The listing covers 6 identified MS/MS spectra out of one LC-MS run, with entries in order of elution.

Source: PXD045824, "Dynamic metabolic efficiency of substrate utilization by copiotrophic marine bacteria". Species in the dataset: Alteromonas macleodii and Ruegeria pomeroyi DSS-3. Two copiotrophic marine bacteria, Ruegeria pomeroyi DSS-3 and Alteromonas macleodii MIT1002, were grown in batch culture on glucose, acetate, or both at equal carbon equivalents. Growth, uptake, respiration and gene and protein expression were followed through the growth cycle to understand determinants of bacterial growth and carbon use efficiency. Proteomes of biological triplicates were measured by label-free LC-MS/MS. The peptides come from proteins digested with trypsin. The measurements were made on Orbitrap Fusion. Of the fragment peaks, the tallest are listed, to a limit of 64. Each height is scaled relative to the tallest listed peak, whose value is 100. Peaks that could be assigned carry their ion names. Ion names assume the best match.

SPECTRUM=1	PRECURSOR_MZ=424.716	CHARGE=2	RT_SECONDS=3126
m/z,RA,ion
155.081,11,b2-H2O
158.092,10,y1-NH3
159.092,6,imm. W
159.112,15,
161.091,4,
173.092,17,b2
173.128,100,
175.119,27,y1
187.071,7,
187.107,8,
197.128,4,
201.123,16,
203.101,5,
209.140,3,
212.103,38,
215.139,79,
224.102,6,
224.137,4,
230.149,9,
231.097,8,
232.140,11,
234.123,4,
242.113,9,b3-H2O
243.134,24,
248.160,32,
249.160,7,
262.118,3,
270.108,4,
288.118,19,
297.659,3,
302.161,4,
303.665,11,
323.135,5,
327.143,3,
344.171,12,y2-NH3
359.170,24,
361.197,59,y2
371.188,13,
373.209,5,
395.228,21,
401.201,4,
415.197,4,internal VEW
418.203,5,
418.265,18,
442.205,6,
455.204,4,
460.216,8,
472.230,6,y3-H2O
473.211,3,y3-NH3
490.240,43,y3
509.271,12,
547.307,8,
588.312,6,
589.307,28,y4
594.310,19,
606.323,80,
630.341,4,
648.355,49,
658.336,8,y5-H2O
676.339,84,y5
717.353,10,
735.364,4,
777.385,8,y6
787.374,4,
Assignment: ATSVEWR (confident)
Mods: none; Chemical formula: C37H57N11O12; Matched intensity: 31%; Bond coverage: 6 of 6; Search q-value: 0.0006; Protein's organism: Ruegeria pomeroyi; Observed mass: 847.417 Da; Stretches of unproven order: none
Probably co-isolated: IEPNFTK [z=2] - b2 243.134, y2 248.160, y3 395.228, y4 509.271, y5 606.323, y6 735.364

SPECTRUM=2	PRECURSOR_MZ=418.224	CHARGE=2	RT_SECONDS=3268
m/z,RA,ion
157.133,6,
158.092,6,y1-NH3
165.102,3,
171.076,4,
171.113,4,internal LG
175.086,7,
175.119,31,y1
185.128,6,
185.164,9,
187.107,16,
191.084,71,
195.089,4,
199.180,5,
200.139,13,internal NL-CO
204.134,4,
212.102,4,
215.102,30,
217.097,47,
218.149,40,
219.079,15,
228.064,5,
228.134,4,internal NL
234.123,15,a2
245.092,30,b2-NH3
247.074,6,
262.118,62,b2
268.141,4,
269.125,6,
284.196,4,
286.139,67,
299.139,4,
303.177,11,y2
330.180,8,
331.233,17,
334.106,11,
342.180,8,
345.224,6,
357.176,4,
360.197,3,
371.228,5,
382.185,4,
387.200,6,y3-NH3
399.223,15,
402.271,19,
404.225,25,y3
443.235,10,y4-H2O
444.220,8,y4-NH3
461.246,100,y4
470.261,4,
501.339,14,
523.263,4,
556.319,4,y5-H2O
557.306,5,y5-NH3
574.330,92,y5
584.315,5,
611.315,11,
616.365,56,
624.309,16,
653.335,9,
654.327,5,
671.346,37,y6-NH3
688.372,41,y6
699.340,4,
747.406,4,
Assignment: FNLGTQR (confident)
Mods: none; Chemical formula: C36H58N12O11; Matched intensity: 46%; Bond coverage: 6 of 6; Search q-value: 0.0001; Protein's organism: Ruegeria pomeroyi; Observed mass: 834.433 Da; Stretches of unproven order: none

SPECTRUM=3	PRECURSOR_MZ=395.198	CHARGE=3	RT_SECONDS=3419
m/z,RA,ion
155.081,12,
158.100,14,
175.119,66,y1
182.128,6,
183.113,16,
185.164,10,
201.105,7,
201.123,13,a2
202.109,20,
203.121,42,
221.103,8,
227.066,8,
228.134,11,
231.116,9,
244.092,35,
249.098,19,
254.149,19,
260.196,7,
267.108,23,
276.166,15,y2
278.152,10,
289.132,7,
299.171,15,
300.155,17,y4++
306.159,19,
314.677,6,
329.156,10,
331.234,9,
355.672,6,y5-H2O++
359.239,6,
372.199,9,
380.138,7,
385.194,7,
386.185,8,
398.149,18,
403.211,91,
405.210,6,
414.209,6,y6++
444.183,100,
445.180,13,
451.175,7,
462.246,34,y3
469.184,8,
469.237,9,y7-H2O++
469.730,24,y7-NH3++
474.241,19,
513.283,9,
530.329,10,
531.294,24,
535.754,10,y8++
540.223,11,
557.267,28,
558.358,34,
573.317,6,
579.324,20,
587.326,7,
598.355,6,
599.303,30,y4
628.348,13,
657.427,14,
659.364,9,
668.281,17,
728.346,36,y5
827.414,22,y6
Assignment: LDQVEHWTR (confident)
Mods: none; Chemical formula: C52H78N16O16; Matched intensity: 25%; Bond coverage: 7 of 8; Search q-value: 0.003; Protein's organism: Ruegeria pomeroyi; Observed mass: 1182.572 Da; Stretches of unproven order: D2-Q3
Probably co-isolated: EHMAAAGIPMR [z=3] - b2 267.108, y2 306.159, b3 398.149, y3 403.211, b4 469.184, b5 540.223, y5 573.317, b7 668.281

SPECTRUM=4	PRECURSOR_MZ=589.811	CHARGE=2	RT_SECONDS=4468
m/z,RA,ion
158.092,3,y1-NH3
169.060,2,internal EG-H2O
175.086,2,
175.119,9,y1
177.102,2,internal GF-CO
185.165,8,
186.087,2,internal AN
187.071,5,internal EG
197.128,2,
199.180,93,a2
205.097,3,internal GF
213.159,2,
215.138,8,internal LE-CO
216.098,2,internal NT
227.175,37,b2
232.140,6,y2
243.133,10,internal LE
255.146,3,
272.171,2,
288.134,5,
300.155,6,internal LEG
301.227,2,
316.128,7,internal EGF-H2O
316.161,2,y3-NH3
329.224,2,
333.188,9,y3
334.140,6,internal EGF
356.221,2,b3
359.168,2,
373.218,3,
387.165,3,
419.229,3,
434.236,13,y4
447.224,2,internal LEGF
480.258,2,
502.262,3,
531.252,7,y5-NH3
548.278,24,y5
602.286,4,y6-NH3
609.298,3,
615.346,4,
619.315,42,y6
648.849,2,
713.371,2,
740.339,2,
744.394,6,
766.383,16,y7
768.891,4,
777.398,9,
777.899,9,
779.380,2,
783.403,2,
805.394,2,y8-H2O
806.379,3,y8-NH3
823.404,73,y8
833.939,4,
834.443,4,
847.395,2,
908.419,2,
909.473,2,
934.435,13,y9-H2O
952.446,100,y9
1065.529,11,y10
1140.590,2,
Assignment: LLEGFANTTGR (confident)
Mods: none; Chemical formula: C51H83N15O17; Matched intensity: 83%; Bond coverage: 10 of 10; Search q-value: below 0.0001; Protein's organism: Ruegeria pomeroyi; Observed mass: 1177.607 Da; Stretches of unproven order: none

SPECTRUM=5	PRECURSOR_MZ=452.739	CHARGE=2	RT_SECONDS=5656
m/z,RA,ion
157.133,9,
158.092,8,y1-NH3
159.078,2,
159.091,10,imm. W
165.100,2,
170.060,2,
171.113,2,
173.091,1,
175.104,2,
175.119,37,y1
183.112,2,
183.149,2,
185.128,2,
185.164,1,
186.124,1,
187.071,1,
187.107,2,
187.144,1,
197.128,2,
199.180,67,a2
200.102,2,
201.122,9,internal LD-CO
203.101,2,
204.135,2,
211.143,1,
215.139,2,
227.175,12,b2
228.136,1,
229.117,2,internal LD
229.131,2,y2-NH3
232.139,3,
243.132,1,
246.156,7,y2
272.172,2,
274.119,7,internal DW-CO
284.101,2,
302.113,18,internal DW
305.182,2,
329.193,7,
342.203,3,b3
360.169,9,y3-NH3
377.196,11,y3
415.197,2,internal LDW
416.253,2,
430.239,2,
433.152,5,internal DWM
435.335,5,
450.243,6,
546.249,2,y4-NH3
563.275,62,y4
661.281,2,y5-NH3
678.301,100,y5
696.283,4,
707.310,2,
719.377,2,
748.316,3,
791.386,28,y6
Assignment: LLDWMAR (confident)
Mods: none; Chemical formula: C41H65N11O10S; Matched intensity: 82%; Bond coverage: 6 of 6; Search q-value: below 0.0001; Protein's organism: Ruegeria pomeroyi; Observed mass: 903.463 Da; Stretches of unproven order: none

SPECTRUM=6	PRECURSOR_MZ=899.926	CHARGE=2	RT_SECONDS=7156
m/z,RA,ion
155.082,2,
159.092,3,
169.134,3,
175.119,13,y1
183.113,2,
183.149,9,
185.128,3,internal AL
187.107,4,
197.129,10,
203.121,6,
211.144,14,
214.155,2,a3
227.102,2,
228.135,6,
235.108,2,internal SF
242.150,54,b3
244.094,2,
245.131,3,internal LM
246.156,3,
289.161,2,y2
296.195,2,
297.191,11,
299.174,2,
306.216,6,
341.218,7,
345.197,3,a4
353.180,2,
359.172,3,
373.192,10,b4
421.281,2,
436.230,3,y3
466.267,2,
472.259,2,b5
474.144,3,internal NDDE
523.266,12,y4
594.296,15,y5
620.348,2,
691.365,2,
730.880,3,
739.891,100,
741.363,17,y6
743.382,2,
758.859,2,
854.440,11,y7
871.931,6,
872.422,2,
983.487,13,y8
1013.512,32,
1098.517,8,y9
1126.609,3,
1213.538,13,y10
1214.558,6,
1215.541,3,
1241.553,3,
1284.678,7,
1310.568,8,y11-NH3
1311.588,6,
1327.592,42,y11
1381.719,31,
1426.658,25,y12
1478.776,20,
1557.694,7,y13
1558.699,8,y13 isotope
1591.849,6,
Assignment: GALMVNDDELFASFNR (confident)
Mods: none; Chemical formula: C78H119N21O26S; Matched intensity: 45%; Bond coverage: 13 of 15; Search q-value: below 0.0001; Protein's organism: Ruegeria pomeroyi; Observed mass: 1797.837 Da; Stretches of unproven order: G1-L3